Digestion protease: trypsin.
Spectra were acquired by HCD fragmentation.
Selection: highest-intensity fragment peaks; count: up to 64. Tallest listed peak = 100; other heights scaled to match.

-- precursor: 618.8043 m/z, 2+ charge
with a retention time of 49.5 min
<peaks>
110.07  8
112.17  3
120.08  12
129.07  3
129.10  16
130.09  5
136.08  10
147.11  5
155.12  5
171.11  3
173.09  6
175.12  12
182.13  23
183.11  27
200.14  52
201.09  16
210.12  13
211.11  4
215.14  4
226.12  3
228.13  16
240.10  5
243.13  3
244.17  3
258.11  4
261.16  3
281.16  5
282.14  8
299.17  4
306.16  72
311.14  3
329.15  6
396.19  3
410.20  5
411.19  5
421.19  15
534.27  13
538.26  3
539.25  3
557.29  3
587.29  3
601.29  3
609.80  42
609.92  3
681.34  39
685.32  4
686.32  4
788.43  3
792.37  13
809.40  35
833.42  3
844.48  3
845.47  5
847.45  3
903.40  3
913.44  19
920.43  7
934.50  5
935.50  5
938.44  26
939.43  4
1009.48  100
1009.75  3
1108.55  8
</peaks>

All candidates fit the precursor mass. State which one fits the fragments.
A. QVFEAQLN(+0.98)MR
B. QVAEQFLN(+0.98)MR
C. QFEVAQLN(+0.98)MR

Answer: B
Compare the matched b and y ions: 7 for A, 11 for B and 5 for C.

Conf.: very strong
Explained peaks:
* 120.08 = imm(F)
* 171.11 = int(VA)
* 173.09 = int(AE-CO)
* 175.12 = y1
* 200.14 = a2
* 201.09 = int(AE)
* 210.12 = b2-H2O
* 211.11 = b2-NH3
* 228.13 = b2
* 240.10 = int(EQ-H2O)
* 258.11 = int(EQ)
* 281.16 = b3-H2O
* 282.14 = b3-NH3
* 299.17 = b3
* 306.16 = y2
* 311.14 = int(AEQ-H2O)
* 329.15 = int(AEQ)
* 410.20 = b4-H2O
* 411.19 = b4-NH3
* 421.19 = y3
* 534.27 = y4
* 538.26 = b5-H2O
* 609.80 = p-H2O++
* 681.34 = y5
* 685.32 = b6-H2O
* 686.32 = b6-NH3
* 792.37 = y6-NH3
* 809.40 = y6
* 913.44 = b8-H2O
* 920.43 = y7-H2O
* 938.44 = y7
* 1009.48 = y8
* 1108.55 = y9